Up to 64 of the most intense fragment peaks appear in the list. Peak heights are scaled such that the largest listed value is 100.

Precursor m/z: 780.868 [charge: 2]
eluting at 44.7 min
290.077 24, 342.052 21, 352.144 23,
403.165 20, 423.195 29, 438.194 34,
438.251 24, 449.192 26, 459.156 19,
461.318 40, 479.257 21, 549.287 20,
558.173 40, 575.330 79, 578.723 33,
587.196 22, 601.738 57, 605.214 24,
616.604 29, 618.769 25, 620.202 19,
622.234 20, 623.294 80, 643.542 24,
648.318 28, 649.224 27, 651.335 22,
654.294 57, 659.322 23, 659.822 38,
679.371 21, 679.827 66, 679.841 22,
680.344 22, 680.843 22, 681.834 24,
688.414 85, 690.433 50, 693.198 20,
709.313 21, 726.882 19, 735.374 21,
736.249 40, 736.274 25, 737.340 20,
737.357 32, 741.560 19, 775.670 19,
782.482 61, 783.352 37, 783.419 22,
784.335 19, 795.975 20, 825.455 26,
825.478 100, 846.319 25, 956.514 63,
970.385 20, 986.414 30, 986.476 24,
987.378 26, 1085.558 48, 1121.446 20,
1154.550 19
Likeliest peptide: SDLC(+57.02)EMHIDTVLK (confidence 0.99)
PTMs: carbamidomethylation on C4 | Formula: C65H109N17O23S2 | Bonds covered: 9 of 12 | Termini: one end was not made by the enzyme | Order not fixed by the main ion series: D9-T10, V11-K13
Peak labels:
290.077 24 unknown, 342.052 21 unknown, 352.144 23 unknown,
403.165 20 unknown, 423.195 29 unknown, 438.194 34 unknown,
438.251 24 unknown, 449.192 26 unknown, 459.156 19 unknown,
461.318 40 unknown, 479.257 21 unknown, 549.287 20 unknown,
558.173 40 int C(+57.02)EMH, 575.330 79 y_5, 578.723 33 unknown,
587.196 22 b_5-18, 601.738 57 b_10^2+, 605.214 24 b_5,
616.604 29 unknown, 618.769 25 unknown, 620.202 19 unknown,
622.234 20 unknown, 623.294 80 y_10^2+, 643.542 24 unknown,
648.318 28 unknown, 649.224 27 unknown, 651.335 22 unknown,
654.294 57 unknown, 659.322 23 unknown, 659.822 38 unknown,
679.371 21 unknown, 679.827 66 unknown, 679.841 22 y_11^2+,
680.344 22 y_11^2+ isotope, 680.843 22 y_11^2+ 2nd isotope, 681.834 24 unknown,
688.414 85 y_6, 690.433 50 unknown, 693.198 20 unknown,
709.313 21 unknown, 726.882 19 unknown, 735.374 21 unknown,
736.249 40 unknown, 736.274 25 b_6, 737.340 20 unknown,
737.357 32 y_12^2+, 741.560 19 unknown, 775.670 19 unknown,
782.482 61 unknown, 783.352 37 unknown, 783.419 22 unknown,
784.335 19 unknown, 795.975 20 unknown, 825.455 26 unknown,
825.478 100 y_7, 846.319 25 unknown, 956.514 63 y_8,
970.385 20 unknown, 986.414 30 b_8, 986.476 24 unknown,
987.378 26 unknown, 1085.558 48 y_9, 1121.446 20 unknown,
1154.550 19 unknown

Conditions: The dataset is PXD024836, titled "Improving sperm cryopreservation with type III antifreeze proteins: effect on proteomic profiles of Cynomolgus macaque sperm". Washed sperm were sonicated in lysis buffer, and protein was quantified by BCA and digested with trypsin. Peptides were separated on a 25 cm C18 column with a nanoElute UHPLC and analysed label-free on a timsTOF Pro in PASEF mode. Conditions of this sample: organism: Macaca fascicularis; material: sperm. Proteins were subjected to digestion with trypsin. The mass spectrometer used for acquisition was timsTOF Pro.